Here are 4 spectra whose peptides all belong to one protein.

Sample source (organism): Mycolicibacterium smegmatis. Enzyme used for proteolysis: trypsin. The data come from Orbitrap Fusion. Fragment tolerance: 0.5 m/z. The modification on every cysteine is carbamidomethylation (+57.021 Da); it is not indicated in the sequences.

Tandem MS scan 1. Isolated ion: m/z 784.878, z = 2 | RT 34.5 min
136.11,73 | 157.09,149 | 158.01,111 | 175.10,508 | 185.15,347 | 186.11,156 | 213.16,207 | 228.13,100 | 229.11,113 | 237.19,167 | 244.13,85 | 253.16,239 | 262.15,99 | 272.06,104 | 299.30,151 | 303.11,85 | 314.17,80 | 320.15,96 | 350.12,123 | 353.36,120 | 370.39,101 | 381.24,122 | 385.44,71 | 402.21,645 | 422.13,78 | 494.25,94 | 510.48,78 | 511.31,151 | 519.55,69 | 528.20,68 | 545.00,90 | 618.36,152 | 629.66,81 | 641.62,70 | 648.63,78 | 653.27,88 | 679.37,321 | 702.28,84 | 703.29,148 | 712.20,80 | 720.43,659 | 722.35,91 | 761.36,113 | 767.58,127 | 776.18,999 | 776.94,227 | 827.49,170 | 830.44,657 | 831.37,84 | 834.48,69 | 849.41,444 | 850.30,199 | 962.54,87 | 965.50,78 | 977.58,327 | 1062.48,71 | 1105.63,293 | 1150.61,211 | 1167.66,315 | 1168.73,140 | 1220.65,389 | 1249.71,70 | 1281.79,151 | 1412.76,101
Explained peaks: 776.18: parent-H2O++, 720.43: b6+, 402.21: y3+, 175.10: y1+, 849.41: y8+, 1167.66: b11+, 1150.61: y11+, 850.30: y8+ isotope, 1281.79: b12+, 157.09: y1-H2O+, 703.29: b6-NH3+, 1168.73: b11+ isotope, 1412.76: y13+, 320.15: b2+, 303.11: b2-NH3+, 702.28: b6-H2O+, 965.50: b9+, 136.11: imm Y, 385.44: y3-NH3+, 1249.71: y12+, 641.62: b12++, 834.48: b8+
Best candidate: RYVSVDGGMSDNIR [0.99]

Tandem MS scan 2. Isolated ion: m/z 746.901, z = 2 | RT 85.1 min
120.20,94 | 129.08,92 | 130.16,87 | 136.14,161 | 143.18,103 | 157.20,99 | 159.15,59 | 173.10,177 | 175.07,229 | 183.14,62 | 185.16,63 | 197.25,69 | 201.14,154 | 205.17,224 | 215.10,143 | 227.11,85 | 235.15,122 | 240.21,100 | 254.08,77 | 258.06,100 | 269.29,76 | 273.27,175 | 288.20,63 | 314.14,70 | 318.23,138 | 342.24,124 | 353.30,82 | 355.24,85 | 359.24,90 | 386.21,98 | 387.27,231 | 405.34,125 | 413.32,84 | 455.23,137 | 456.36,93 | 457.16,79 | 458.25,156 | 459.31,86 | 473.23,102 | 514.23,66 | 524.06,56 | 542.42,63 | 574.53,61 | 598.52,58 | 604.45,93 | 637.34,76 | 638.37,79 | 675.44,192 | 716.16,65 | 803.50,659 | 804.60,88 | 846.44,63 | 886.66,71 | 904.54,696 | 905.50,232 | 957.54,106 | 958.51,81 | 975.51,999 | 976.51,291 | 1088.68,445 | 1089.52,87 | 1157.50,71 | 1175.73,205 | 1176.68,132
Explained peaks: 975.51: y10+, 904.54: y9+, 803.50: y8+, 1088.68: y11+, 976.51: y10+ isotope, 905.50: y9+ isotope, 387.27: b4-H2O+, 175.07: y1+, 205.17: b2+, 1175.73: y12+, 675.44: y6+, 318.23: b3+, 1176.68: y12+ isotope, 405.34: b4+, 342.24: y3-NH3+, 957.54: y10-H2O+, 473.23: y4+, 157.20: y1-H2O+, 604.45: y5+, 359.24: y3+, 804.60: y8+ isotope, 1089.52: y11+ isotope, 886.66: y9-H2O+, 288.20: y2+
Best candidate: FGLSLATGAAMNAIR [0.99]

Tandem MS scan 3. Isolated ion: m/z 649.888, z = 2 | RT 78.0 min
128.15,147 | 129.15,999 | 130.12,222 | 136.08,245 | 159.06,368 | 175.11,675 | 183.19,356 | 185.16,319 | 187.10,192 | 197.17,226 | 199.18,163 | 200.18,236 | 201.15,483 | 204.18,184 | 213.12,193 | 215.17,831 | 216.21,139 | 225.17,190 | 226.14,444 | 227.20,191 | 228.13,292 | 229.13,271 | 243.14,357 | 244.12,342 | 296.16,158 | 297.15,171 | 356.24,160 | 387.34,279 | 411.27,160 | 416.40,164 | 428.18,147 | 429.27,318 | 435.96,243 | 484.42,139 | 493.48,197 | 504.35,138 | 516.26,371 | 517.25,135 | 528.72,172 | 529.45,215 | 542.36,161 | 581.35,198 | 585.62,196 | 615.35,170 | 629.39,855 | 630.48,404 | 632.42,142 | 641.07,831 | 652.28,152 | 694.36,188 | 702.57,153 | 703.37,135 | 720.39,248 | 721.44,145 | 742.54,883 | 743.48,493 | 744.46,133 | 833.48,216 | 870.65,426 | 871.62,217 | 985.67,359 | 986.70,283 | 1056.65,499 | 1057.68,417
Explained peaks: 742.54: y6+, 629.39: y5+, 215.17: a2+, 641.07: parent-H2O++, 175.11: y1+, 1056.65: y9+, 743.48: y6+ isotope, 870.65: y7+, 1057.68: y9+ isotope, 630.48: y5+ isotope, 516.26: y4+, 985.67: y8+, 243.14: b2+, 429.27: b4+, 986.70: y8+ isotope, 387.34: y3+, 435.96: y7++, 871.62: y7+ isotope, 493.48: y8++, 585.62: y10++, 225.17: b2-H2O+, 411.27: b4-H2O+, 296.16: b3-H2O+, 517.25: y4+ isotope
Best candidate: ELADKLLEIVR [0.99]

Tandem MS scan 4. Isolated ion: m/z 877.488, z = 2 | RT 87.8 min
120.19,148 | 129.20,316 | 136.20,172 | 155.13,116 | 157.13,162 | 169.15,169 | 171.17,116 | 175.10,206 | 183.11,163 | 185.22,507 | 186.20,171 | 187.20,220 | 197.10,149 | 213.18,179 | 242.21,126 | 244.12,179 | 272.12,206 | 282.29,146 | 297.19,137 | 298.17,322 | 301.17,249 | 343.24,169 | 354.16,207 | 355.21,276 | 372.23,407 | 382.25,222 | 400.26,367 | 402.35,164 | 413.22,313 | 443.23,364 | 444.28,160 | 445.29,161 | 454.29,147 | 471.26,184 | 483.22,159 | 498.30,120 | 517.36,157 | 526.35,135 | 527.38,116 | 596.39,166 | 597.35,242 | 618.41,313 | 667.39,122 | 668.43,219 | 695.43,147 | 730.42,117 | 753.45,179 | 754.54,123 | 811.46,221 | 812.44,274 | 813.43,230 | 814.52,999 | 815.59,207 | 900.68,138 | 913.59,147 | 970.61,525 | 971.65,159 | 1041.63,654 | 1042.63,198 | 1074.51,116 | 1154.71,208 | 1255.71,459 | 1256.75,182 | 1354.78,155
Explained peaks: 814.52: y8+, 1041.63: y11+, 970.61: y10+, 1255.71: y13+, 372.23: a5+, 400.26: b5+, 129.20: b2+ or y1-H2O+, 618.41: y6+, 301.17: b4+, 382.25: b5-H2O+, 1154.71: y12+, 815.59: y8+ isotope, 1042.63: y11+ isotope, 471.26: a6+, 1256.75: y13+ isotope, 244.12: b3+, 402.35: y4+, 971.65: y10+ isotope, 517.36: y5+, 1354.78: y14+, 695.43: b8-H2O+, 913.59: y9+
Best candidate: GADGVVTIAGVPVTDLAAK [0.99]

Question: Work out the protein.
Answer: Diaminopimelate decarboxylase (lysA, Q9X5M1).

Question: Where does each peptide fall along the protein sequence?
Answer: GADGVVTIAGVPVTDLAAK (44-62), FGLSLATGAAMNAIR (208-222), ELADKLLEIVR (299-309), RYVSVDGGMSDNIR (356-369).

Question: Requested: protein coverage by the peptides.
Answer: Covered residues: 59/474 (12%).